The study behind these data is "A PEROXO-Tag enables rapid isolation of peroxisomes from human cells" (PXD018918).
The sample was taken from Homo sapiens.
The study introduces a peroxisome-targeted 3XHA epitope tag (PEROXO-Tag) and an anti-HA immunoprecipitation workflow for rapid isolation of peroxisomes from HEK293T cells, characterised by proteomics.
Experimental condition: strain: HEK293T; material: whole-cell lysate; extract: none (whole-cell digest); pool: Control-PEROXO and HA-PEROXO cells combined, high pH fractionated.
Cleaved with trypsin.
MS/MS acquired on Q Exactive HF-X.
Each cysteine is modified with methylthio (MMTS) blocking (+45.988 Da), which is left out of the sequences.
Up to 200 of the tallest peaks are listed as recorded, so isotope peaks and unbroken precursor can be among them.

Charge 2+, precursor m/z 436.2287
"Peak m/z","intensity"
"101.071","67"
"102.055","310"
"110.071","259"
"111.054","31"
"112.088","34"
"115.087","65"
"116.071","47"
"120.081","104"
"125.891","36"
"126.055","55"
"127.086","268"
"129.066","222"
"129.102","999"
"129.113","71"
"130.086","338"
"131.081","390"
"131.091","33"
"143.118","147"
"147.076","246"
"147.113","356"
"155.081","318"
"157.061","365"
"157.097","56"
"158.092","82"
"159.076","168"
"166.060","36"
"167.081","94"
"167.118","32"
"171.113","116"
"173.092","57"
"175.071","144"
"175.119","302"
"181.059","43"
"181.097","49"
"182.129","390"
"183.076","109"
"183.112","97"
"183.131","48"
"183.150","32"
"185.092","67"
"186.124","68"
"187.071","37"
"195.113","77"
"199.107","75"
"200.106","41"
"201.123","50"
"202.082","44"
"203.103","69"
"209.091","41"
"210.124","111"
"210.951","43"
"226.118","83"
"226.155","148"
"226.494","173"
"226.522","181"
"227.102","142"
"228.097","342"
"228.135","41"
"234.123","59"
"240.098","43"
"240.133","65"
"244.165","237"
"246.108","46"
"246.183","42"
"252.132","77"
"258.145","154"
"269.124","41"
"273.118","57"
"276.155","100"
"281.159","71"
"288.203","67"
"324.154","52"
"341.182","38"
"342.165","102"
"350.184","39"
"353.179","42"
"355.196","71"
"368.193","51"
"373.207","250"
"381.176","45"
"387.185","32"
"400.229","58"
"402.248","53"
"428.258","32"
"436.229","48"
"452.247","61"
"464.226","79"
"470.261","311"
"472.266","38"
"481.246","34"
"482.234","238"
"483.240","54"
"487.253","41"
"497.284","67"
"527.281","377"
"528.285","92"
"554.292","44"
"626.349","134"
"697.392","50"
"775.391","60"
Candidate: SSAVGPPEK
Probability: 0.99
Modified residues: none | Precursor mass error: -2.1 ppm | Matched intensity: 42% | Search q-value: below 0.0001 | Source protein: Claspin (CLSPN, Q9HAW4) | Species: Homo sapiens | Observed mass: 870.443 Da
What each peak is: 147.113: y1, 276.155: y2, 373.207: y3, 470.261: y4, 527.281: y5, 626.349: y6, 697.392: y7, 175.071: b2, 246.108: b3, 129.102: y1-H2O, 130.086: y1-NH3, 258.145: y2-H2O, 355.196: y3-H2O, 452.247: y4-H2O, 157.061: b2-H2O, 228.097: b3-H2O, 147.076: a2, 436.229: precursor^2, 228.135: int(AVG), 252.132: int(GPP), 324.154: int(PPE), 381.176: int(GPPE), 102.055: Imm-E, 131.091: y1-NH3 isotope, 528.285: y5 isotope